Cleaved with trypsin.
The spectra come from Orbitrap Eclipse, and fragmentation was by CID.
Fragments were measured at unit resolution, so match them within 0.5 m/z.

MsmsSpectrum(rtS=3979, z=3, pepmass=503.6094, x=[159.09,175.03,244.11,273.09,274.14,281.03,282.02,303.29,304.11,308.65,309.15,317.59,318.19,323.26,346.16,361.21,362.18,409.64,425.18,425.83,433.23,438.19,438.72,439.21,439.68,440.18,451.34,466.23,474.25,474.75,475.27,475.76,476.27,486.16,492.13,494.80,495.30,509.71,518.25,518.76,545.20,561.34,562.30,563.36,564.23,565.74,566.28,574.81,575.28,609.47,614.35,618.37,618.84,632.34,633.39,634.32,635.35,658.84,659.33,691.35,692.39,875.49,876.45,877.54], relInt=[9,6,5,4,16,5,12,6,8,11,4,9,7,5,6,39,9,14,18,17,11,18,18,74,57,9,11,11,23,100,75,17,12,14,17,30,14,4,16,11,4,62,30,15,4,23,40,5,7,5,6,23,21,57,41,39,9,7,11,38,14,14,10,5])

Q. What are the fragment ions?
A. 159.09 imm(W); 175.03 y1; 274.14 y2; 361.21 y3; 409.64 y7^2; 438.72 y8^2; 439.21 b6^2; 474.25 y4; 474.75 b7^2; 518.25 b8^2; 545.20 b3-H2O; 561.34 y5; 562.30 y5 iso1; 609.47 b10-H2O^2; 614.35 y6-H2O; 618.37 b10^2; 632.34 y6; 658.84 b11-H2O^2; 691.35 b5; 692.39 b5 iso1; 875.49 y8; 876.45 y8 iso1

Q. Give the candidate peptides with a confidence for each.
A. [TMTpro]-GNSAGWASLSVR - 0.99

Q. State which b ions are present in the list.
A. b5, b6, b7, b8 and b10.

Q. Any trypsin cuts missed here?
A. No, none.

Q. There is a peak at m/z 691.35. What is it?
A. m/z 691.35 corresponds to b5, i.e. the first 5 residues (GNSAG), charge 1+.

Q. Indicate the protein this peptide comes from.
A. Probable allantoicase (alc, A0A291QJ86), residues 289 to 300.